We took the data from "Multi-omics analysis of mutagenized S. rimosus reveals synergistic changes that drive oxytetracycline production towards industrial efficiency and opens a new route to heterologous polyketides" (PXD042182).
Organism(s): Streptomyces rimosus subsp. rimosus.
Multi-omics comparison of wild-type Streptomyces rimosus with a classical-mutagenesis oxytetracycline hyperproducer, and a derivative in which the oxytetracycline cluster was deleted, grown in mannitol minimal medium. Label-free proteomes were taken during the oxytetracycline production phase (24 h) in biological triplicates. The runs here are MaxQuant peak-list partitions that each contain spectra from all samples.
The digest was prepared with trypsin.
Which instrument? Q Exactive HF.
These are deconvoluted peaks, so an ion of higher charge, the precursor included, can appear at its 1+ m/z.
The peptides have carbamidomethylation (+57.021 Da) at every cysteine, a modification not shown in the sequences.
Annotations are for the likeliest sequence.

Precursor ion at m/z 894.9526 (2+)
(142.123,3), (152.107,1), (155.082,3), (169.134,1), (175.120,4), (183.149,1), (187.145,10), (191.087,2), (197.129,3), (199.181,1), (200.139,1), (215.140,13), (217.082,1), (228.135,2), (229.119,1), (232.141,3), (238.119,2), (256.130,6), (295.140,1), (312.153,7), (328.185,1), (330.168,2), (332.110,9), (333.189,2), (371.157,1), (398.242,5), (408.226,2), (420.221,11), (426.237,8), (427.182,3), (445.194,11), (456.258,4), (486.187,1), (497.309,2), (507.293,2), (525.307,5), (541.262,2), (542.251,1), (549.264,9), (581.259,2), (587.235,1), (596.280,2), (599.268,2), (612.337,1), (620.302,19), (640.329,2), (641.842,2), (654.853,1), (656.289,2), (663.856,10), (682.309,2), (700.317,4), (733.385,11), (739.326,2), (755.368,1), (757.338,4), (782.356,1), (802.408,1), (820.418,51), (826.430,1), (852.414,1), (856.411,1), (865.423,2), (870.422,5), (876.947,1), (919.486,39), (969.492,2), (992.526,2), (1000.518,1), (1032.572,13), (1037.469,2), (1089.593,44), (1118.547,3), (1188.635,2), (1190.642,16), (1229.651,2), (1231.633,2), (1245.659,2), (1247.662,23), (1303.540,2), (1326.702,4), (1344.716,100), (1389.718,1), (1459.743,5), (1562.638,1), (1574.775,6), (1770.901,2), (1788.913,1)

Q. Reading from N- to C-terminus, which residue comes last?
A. Arginine, i.e. R.

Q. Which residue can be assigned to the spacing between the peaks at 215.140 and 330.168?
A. Gap: 115.028 | Match: aspartate (D) | Residue mass: 115.027

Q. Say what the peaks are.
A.
- y1 +R, 175.120
- y2 +G, 232.141
- y3 +T, 333.189
- y4 +S, 420.221
- y5 +E, 549.264
- y6 +A, 620.302
- y7 +L, 733.385
- y8 +S, 820.418
- y9 +V, 919.486
- y10 +L, 1032.572
- y11 +G, 1089.593
- y12 +T, 1190.642
- y13 +G, 1247.662
- y14 +P, 1344.716
- y15 +D, 1459.743
- y16 +D, 1574.775
- b2 +LT, 215.140
- b3 +D, 330.168
- b4 +D, 445.194
- b5 +P, 542.251
- b6 +G, 599.268
- b7 +T, 700.317
- b8 +G, 757.338
- b9 +L, 870.422
- b10 +V, 969.492
- y8-H2O, 802.408
- y13-H2O, 1229.651
- y14-H2O, 1326.702
- y14-H2O^2, 663.856
- b2-H2O, 197.129
- b3-H2O, 312.153
- b4-H2O, 427.182
- b6-H2O, 581.259
- b7-H2O, 682.309
- b8-H2O, 739.326
- b9-H2O, 852.414
- a2, 187.145
- precursor, 1788.913
- internal PG, 155.082
- internal TD, 217.082
- internal PGT-H2O, 238.119
- internal PGT, 256.130
- internal TDD, 332.110
- internal DPGT, 371.157
- internal PGTGL, 426.237
- internal PGTGLV, 525.307

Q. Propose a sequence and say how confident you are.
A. {"LTDDPGTGLVSLAESTGR": "99%"}

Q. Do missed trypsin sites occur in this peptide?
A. Missed cleavages: none.

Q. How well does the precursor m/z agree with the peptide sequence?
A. The theoretical value, m/z 894.9523, yields a relative error of +0.3 ppm.